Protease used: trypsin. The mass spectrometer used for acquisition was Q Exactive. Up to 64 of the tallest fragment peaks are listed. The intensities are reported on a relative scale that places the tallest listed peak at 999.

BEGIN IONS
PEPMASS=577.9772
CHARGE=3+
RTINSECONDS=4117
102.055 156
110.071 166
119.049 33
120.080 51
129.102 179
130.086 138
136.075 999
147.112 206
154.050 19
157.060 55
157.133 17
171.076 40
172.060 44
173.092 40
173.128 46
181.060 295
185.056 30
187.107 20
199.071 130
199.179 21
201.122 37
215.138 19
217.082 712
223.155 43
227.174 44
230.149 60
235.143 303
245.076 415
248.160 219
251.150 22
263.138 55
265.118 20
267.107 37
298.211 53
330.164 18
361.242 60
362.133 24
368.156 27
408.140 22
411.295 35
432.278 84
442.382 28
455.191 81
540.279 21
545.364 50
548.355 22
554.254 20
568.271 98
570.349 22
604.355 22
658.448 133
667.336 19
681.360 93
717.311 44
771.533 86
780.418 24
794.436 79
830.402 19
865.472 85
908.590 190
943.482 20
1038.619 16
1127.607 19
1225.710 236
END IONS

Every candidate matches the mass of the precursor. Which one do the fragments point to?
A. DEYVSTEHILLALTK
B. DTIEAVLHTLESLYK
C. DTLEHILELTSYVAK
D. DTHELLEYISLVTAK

The peptide is DEYVSTEHILLALTK (A).

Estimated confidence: 99%
Annotated peaks: 136.075 -> immonium Y, 217.082 -> a2, 245.076 -> b2, 235.143 -> int. YV-CO, 1225.710 -> y11, 248.160 -> y2, 147.112 -> y1, 908.590 -> y8, 129.102 -> y1-H2O, 110.071 -> immonium H, 102.055 -> immonium E, 130.086 -> y1-NH3, 658.448 -> y6, 771.533 -> y7, 432.278 -> y4, 455.191 -> int. STEH, 361.242 -> y3, 230.149 -> y2-H2O, 263.138 -> int. YV, 298.211 -> int. LLA, 545.364 -> y5, 227.174 -> int. IL, 223.155 -> int. HI-CO, 267.107 -> int. EH, 411.295 -> int. ILLA, 368.156 -> int. TEH, 604.355 -> y11-H2O^2, 251.150 -> int. HI, 408.140 -> b3, 199.179 -> int. IL-CO, 187.107 -> int. VS, 215.138 -> int. LT